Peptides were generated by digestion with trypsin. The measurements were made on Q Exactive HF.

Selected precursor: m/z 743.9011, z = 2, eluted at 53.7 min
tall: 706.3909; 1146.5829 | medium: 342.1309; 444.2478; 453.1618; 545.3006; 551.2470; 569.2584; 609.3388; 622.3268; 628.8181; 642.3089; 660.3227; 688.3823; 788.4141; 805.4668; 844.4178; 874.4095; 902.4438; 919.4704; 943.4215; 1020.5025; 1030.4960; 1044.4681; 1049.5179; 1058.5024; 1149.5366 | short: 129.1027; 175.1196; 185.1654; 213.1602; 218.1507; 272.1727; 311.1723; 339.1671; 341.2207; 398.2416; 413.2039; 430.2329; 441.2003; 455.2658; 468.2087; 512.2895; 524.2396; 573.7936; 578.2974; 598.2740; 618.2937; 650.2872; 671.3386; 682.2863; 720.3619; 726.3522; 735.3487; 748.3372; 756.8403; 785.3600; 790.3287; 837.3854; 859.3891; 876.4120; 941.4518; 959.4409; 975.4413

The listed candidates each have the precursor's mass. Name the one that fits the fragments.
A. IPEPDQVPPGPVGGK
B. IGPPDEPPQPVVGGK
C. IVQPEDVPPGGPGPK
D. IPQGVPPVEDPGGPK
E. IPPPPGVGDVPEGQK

C, which is IVQPEDVPPGGPGPK. Looking at matched b and y ions, we get 0 for A, 0 for B, 11 for C, 1 for D and 0 for E.

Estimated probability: 99%
Identified fragments: 129.1027 is y1-H2O, 185.1654 is a2, 213.1602 is b2, 341.2207 is b3, 342.1309 is internal-PED, 398.2416 is y4, 441.2003 is internal-PEDV, 455.2658 is y5, 512.2895 is y6, 573.7936 is y12^2+, 609.3388 is y7, 628.8181 is y13-H2O^2+, 706.3909 is y8, 805.4668 is y9, 1049.5179 is y11, 1146.5829 is y12